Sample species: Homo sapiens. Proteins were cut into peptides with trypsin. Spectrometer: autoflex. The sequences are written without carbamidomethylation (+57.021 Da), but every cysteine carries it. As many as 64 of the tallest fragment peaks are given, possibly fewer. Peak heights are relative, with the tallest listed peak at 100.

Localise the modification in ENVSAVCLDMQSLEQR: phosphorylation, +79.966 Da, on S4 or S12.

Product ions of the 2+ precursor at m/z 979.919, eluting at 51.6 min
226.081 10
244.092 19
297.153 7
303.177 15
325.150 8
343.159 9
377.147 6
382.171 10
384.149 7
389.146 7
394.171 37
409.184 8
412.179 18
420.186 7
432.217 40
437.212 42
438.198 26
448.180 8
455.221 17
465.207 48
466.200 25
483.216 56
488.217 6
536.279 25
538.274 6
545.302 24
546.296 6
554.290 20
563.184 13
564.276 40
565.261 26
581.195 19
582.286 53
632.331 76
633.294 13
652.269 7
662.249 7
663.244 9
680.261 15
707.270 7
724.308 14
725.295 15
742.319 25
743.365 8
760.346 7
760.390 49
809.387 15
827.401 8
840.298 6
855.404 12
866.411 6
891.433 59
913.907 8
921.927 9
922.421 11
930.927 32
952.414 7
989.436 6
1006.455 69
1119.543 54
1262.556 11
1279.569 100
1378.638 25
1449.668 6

With the modification on S4 there is a fit to y5 at 632.331, y8 at 1006.455 and y10 at 1279.569; with it on S12 there is not. The position is S4, as in ENVS(ph)AVCLDMQSLEQR.

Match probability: 99%
Peak labels: [(226.081, "b2-H2O"), (244.092, "b2"), (303.177, "y2"), (325.150, "b3-H2O"), (343.159, "b3"), (389.146, "int. CLD"), (412.179, "b4-H3PO4"), (432.217, "y3"), (483.216, "b5-H3PO4"), (488.217, "int. VCLD"), (545.302, "y4"), (563.184, "b5-H2O"), (581.195, "b5"), (582.286, "b6-H3PO4"), (632.331, "y5"), (652.269, "a6"), (662.249, "b6-H2O"), (680.261, "b6"), (742.319, "b7-H3PO4"), (743.365, "y6-NH3"), (760.390, "y6"), (809.387, "y14-H3PO4^2"), (840.298, "b7"), (855.404, "b8-H3PO4"), (866.411, "y15-H3PO4^2"), (891.433, "y7"), (930.927, "precursor-H3PO4^2"), (989.436, "y8-NH3"), (1006.455, "y8"), (1119.543, "y9"), (1262.556, "y10-NH3"), (1279.569, "y10"), (1378.638, "y11"), (1449.668, "y12")]